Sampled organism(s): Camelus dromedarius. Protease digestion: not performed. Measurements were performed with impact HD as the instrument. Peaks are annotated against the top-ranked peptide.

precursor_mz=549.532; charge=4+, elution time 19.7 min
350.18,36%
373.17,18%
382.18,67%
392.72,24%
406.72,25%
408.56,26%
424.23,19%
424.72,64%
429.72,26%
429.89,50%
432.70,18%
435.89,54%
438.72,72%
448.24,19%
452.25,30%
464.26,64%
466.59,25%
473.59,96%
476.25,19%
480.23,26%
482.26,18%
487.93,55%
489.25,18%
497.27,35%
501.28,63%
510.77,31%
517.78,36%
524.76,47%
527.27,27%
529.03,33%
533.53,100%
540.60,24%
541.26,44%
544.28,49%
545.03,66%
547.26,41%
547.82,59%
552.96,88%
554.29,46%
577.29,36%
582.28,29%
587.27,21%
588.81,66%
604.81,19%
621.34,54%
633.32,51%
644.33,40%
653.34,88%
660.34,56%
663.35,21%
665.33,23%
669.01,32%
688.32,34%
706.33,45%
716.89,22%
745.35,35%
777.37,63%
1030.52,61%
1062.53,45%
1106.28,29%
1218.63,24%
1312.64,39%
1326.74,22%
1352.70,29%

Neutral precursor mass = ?
Subtract 1.00728 from the m/z and multiply the result by 4: 2194.099 Da.

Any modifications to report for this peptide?
Yes - oxidation on M5.

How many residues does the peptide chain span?
Residues: 19.

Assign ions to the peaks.
mz,ion
350.18,b9+++
382.18,b6++
429.72,b7-H2O++
435.89,b11+++
438.72,b7++
448.24,y4
473.59,b12+++
480.23,b8-H2O++
489.25,b8++
497.27,b13+++
501.28,b4
524.76,b9++
533.53,parent-CH4SO++++
545.03,parent-H2O++++
577.29,y5
588.81,b10++
644.33,b11-H2O++
653.34,b11++
660.34,y12++
669.01,b17+++
688.32,y6-H2O
706.33,y6
716.89,y13++
745.35,b6-H2O
777.37,y7
1030.52,b9-H2O
1218.63,y11

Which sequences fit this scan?
SREKM(ox)DLTAKELAEEKETA
Confidence: confident
Next best: none